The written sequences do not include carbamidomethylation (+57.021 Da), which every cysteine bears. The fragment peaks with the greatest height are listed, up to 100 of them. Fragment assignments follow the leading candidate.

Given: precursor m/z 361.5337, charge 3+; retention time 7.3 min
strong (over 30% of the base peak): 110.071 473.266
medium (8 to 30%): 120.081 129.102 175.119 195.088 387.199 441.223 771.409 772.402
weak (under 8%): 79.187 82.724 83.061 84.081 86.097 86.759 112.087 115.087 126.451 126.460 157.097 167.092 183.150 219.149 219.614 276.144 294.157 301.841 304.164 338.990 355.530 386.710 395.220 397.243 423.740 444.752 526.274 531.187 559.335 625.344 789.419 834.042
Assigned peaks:
mz,ion
110.071,immonium H
112.087,immonium R-NH3
120.081,immonium F
129.102,internal-GV-CO
157.097,internal-GV
167.092,a2
175.119,y1
195.088,b2
276.144,b3-H2O
294.157,b3
304.164,internal-GVF
355.530,parent-H2O+++
386.710,y6-NH3++
387.199,y3
395.220,y6++
441.223,b4
444.752,y7++
473.266,y8++
526.274,y4-NH3
625.344,y5-NH3
772.402,y6-NH3
Top candidate: HGVFVRPDR (0.99)
Modifications: none
Elemental formula: C48H75N17O12
Theoretical neutral mass: 1081.5781 Da
Precursor error: +1.1 ppm
Intensity explained: 83%
Bond coverage: 6 of 8
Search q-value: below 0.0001
Protein: CAP-Gly domain-containing protein (SMACR_02414, A0A8S8ZE01)
Location: 214-222
Organism: Sordaria macrospora
Precursor neutral mass: 1081.579 Da

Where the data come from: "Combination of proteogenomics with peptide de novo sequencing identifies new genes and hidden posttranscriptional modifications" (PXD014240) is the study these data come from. Source species: Sordaria macrospora. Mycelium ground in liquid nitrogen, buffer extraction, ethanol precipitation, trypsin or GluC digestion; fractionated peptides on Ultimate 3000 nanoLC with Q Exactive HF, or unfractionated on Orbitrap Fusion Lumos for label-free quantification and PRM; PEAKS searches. Recorded for this sample: strain: R19027 (wild type); genotype: wild type; genome: PRJNA391581; material: mycelium; time: 7 days; medium: BMM liquid medium; method: trypsin digestion, pH 8. Digest: trypsin.